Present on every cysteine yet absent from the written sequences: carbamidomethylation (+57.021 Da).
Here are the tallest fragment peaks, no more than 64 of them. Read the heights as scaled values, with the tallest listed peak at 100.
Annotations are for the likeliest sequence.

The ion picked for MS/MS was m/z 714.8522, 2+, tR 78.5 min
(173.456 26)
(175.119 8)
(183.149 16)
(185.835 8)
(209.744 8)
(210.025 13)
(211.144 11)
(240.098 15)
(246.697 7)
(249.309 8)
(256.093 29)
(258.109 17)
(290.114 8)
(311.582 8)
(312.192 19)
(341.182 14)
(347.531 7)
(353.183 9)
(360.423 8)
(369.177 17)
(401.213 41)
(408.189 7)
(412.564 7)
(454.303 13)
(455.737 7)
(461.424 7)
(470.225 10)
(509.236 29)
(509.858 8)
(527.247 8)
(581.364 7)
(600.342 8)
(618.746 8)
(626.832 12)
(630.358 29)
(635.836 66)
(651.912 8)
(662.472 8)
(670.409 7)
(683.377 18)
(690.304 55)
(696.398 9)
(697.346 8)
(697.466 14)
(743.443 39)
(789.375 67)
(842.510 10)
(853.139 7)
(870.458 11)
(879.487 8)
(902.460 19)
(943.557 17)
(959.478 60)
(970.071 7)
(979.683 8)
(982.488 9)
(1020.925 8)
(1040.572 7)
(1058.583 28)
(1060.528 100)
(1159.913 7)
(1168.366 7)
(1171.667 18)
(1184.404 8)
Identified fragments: y1 +R = 175.119, y3 +PE = 401.213, y6 +SSD = 690.304, y7 +V = 789.375, y8 +I = 902.460, y9 +G = 959.478, y10 +T = 1060.528, y12++ +PI = 635.836, b2 +[+43.0058]-DP = 256.093, b3 +I = 369.177, b4 +T = 470.225, b5 +G = 527.247, y12-H2O++ = 626.832, b5-H2O = 509.236, a3 = 341.182, int(PI-CO) = 183.149, int(PI) = 211.144, int(PIT) = 312.192, int(PITGIV) = 581.364
Top candidate: [+43.0058]-DPITGIVSSDPER - 90%
Precursor mass error: +0.4 ppm; Cleavages seen: 9 of 12; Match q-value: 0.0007; Protein: Iron-sulfur cluster-binding protein (cbdbA1061, A0A916KMP9); Protein positions: 78-90; Species: Dehalococcoides mccartyi; Observed mass: 1427.690 Da

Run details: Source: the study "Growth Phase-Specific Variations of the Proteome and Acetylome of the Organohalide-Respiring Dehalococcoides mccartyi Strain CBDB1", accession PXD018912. Source organism: Dehalococcoides mccartyi CBDB1. Sample conditions: strain: CBDB1; material: cells; medium: carbonate-buffered synthetic medium with acetate, hydrogen and 1,2,3-trichlorobenzene. Enzyme: trypsin.